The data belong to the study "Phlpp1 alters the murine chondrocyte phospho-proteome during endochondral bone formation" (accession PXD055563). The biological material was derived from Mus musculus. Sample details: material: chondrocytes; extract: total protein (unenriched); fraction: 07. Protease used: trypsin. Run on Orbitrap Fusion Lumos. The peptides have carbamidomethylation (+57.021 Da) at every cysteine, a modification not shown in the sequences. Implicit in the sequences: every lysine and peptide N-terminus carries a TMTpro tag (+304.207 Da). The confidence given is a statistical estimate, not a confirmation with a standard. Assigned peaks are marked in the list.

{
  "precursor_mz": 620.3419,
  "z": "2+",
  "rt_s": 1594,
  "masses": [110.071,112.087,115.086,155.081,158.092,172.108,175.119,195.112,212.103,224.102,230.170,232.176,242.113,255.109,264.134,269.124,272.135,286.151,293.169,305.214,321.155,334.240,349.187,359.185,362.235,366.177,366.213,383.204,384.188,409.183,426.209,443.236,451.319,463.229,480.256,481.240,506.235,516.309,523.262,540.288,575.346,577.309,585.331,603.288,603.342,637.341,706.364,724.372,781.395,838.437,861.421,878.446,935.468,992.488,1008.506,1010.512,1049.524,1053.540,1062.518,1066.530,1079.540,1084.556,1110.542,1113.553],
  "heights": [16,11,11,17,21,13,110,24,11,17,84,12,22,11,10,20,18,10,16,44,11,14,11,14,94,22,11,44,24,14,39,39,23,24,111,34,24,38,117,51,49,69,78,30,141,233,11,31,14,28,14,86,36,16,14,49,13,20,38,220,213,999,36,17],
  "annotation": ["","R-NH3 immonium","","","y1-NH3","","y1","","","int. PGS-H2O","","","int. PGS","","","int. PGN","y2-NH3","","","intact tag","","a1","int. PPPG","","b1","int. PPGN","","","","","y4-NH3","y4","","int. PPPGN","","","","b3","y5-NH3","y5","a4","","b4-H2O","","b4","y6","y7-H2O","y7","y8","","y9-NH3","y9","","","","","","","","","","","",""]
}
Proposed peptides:
* GPGSPPPGNR	0.99
PTMs: only the fixed ones
Elemental formula: C47[13C]7H87N15[15N]2O16
Error: +0.0 ppm
Matched intensity: 37%
Organism: Mus musculus
Measured neutral mass: 1238.669 Da
Residues the ladder does not order: P7-N9